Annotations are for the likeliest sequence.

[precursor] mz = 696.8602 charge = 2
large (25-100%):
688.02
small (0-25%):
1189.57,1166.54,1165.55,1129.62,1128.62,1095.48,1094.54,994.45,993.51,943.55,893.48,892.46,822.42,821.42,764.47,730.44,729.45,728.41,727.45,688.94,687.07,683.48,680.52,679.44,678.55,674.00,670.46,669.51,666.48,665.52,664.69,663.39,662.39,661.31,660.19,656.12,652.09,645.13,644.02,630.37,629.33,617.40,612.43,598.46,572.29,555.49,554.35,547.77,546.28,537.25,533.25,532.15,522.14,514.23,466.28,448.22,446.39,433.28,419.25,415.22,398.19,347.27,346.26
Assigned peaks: y(4) (346.26), y(5) +S (433.28), y(6) +L (546.28), y(8) +AM[Oxidation] (764.47), y(9) +G (821.42), y(10) +A (892.46), y(11) +T (993.51), y(12) +T (1094.54), y(12)(2+) (547.77), y(13) +A (1165.55), b(6) (572.29), b(7) +G (629.33), b(13) (1189.57), y(5)-18 (415.22), b(6)-18 (554.35), p-18(2+) (688.02), y(9)+i (822.42), y(10)+i (893.48), y(11)+i (994.45), y(12)+i (1095.48), y(13)+i (1166.54)
What it could be:
#1 QVATTAGAM[Oxidation]LSAAGK [99%]
PTMs: oxidation on M9 | Chemical formula: C57H101N17O21S | Mass error: -1.4 ppm | Share of listed intensity explained: 53% | Backbone bonds with an ion: 10 of 14 | Precursor neutral mass: 1391.706 Da | Residues the ladder does not order: Q1-V2, A8-M9, G14-K15

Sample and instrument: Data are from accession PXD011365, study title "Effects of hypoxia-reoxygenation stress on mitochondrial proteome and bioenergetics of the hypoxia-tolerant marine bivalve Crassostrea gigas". The biological material was derived from Magallana gigas. Experimental condition: material: gill mitochondria; extract: phosphoprotein-enriched mitochondrial proteins. enzyme=trypsin. Fragment tolerance: 0.5 m/z.